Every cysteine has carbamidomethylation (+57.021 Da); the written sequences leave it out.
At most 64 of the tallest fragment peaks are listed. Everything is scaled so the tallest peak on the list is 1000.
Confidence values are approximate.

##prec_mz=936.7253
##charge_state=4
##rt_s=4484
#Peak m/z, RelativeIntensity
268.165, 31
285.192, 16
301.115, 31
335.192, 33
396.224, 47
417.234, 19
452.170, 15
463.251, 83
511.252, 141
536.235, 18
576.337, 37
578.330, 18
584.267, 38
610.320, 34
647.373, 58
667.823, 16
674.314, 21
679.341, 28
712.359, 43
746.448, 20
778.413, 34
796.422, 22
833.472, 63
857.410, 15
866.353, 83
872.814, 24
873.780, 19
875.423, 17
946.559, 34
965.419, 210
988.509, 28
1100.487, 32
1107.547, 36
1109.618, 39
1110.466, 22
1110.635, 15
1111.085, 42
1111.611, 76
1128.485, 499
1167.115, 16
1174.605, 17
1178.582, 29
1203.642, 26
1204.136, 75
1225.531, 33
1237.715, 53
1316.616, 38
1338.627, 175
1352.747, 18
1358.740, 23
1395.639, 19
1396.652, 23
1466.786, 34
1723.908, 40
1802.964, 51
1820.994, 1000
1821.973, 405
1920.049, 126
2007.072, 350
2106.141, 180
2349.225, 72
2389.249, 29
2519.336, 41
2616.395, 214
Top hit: KDYEGTGDVYPLGQDVSVPGSLNDKYLSVAIGASTK 0.99
Formula: C165H259N41O58
Monoisotopic mass: 3742.8578 Da
Share of listed intensity explained: 80%
Cleavages seen: 24 of 35
From protein: APP protein (app, Q50JB7)
Measured neutral mass: 3742.872 Da
Order not fixed by the main ion series: K1-E4, G5-D8, G20-L22, G32-A33, S34-K36
Labelled peaks:
268.165  internal PLG
301.115  internal GQD
335.192  y3
396.224  internal PLGQ
417.234  y9++
463.251  y5
511.252  internal PLGQD
536.235  b4
576.337  y6
584.267  internal PGSLND
610.320  internal PLGQDV
647.373  y7
746.448  y8
833.472  y9
866.353  b8
946.559  y10
965.419  b9
1100.487  a10
1109.618  y11
1110.466  b10-H2O
1111.085  y22++
1128.485  b10
1203.642  y24++
1225.531  b11
1237.715  y12
1338.627  b12
1352.747  y13
1395.639  b13
1396.652  b13 M+1
1466.786  y14
1723.908  y17
1802.964  y18-H2O
1820.994  y18
1920.049  y19
2007.072  y20
2106.141  y21
2349.225  y23
2389.249  y24-NH3
2519.336  y25
2616.395  y26

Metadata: Species: Sordaria macrospora. The sample: strain: R19027 (wild type); genotype: wild type; genome: PRJNA391581; material: mycelium; time: 7 days; medium: BMM liquid medium; method: trypsin digestion, pH 8. Proteins were cut into peptides with trypsin.